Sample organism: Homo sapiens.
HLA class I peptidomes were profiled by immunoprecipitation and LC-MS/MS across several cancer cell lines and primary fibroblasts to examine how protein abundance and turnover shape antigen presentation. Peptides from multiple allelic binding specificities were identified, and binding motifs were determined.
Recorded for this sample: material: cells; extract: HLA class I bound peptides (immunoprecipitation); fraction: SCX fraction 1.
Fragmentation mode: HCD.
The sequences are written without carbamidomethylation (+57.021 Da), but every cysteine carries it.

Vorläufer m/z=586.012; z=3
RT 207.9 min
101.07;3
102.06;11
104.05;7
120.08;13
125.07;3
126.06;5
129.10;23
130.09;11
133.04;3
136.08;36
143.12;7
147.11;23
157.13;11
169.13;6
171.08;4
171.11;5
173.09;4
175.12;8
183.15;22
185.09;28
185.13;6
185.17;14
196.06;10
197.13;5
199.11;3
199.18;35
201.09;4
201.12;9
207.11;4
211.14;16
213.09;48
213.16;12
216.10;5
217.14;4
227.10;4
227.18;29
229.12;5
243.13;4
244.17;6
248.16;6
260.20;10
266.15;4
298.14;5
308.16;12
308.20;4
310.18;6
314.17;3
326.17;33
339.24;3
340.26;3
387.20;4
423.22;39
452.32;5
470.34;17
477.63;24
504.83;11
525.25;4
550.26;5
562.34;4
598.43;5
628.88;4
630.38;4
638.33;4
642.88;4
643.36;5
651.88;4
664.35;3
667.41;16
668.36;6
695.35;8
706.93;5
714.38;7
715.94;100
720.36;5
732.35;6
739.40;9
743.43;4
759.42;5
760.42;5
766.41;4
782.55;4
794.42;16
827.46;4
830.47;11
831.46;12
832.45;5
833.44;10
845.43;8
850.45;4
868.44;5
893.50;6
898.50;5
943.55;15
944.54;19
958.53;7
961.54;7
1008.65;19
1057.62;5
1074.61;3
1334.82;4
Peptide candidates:
#1 DPLPPLDPQ[+0.9840]AIKPILK 99%
Formula: C83H138N18O23 | Source protein: Stalled ribosome sensor GCN1 (GCN1, Q92616) | Protein positions: 2580-2595 | Organism: Homo sapiens | Observed mass: 1755.014 Da
Peak annotations: 129.10 -> y1-H2O | 130.09 -> y1-NH3 | 147.11 -> y1 | 185.09 -> a2 | 213.09 -> b2 | 260.20 -> y2 | 298.14 -> int(PQ[+0.9840]A) | 308.16 -> b3-H2O | 308.20 -> int(PLP) | 314.17 -> int(Q[+0.9840]AI) | 326.17 -> b3 | 339.24 -> int(IKP) | 423.22 -> b4 | 452.32 -> y4-H2O | 470.34 -> y4 | 477.63 -> y13^3 | 504.83 -> y9^2 | 562.34 -> y10^2 | 598.43 -> y5 | 667.41 -> y12^2 | 706.93 -> y13-H2O^2 | 715.94 -> y13^2 | 782.55 -> y7 | 845.43 -> b8 | 1008.65 -> y9